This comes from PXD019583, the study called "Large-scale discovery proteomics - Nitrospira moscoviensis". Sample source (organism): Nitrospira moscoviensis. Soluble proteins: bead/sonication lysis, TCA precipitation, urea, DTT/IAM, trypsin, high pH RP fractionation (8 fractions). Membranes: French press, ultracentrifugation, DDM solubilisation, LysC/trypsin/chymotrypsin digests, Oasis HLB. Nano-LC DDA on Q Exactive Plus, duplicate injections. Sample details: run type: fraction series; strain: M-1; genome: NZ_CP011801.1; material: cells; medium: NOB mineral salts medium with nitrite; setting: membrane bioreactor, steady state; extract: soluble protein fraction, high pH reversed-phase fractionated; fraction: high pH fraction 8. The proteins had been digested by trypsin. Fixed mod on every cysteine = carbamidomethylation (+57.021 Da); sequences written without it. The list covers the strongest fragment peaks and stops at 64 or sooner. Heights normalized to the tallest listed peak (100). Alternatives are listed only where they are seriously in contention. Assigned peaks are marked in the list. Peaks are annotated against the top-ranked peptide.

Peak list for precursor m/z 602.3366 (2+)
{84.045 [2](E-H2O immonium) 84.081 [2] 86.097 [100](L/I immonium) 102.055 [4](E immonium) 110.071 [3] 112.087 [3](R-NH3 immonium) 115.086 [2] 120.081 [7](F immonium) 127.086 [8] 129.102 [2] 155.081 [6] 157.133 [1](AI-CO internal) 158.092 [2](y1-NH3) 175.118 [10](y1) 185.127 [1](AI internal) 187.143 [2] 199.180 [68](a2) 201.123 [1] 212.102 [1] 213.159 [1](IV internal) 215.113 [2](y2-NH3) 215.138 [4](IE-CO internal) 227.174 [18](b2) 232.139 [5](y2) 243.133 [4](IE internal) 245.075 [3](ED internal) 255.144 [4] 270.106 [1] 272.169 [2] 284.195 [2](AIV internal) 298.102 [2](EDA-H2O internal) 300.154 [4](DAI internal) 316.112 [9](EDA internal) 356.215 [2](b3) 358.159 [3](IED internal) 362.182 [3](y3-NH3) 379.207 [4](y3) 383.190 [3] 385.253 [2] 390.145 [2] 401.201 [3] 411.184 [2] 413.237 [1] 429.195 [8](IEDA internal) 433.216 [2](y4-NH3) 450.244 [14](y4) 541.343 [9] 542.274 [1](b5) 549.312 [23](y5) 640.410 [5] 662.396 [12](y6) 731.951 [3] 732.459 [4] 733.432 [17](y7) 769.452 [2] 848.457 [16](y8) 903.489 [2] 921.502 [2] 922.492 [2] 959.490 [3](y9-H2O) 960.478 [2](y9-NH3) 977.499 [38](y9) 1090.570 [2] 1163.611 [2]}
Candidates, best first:
1. LIEDAIVAFGR 99%
Matched intensity: 83%; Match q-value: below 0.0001; From protein: Putative oxidoreductase (NITMOv2_0018, A0A0K2G7A5); Stretches of unproven order: none
Likely interfering peptide: GPADIRPITIEVGVLPR/3 at m/z 601.69, with b2 155.081, y2 272.169, y3 385.253, y5 541.343, y6 640.410, y7 769.452